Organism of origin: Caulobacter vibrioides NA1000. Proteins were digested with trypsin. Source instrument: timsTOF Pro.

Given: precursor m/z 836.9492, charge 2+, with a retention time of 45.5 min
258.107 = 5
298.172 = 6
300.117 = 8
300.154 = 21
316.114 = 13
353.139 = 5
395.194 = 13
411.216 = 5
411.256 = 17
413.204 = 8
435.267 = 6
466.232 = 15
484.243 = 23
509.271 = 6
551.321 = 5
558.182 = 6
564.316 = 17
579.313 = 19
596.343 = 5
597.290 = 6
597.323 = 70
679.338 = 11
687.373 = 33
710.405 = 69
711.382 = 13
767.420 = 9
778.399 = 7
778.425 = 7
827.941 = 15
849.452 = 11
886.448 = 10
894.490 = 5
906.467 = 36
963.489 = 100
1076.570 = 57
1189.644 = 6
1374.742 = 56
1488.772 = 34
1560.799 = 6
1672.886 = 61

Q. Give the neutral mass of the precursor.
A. M = (m/z − 1.00728) × 2 = 1671.884 Da.

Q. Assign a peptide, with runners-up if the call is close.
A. IADPSLLGGAVDEFIR
Match confidence: confident, 99%

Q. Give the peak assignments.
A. 963.489 [y9] | 597.323 [b6] | 710.405 [b7] | 1672.886 [precursor] | 1076.570 [y10] | 906.467 [y8] | 1488.772 [y14] | 687.373 [y13++] | 484.243 [b5] | 300.154 [b3] | 579.313 [b6-H2O] | 564.316 [y4] | 411.256 [internal PSLL] | 466.232 [b5-H2O] | 827.941 [precursor-H2O++] | 679.338 [y5] | 849.452 [y7] | 767.420 [b8] | 300.117 [internal DPS] | 413.204 [internal DPSL] | 778.399 [y6] | 1189.644 [y11] | 435.267 [y3]

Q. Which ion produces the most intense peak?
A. The identity of the m/z 963.489 peak is y9: the last 9 residues (GGAVDEFIR), charge 1+.

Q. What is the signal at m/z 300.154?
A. The peak at m/z 300.154 comes from b3, that is, the first 3 residues (IAD), charge 1+.

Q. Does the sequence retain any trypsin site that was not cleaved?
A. No missed sites.

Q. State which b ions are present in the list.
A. b3, b5, b6, b7 and b8.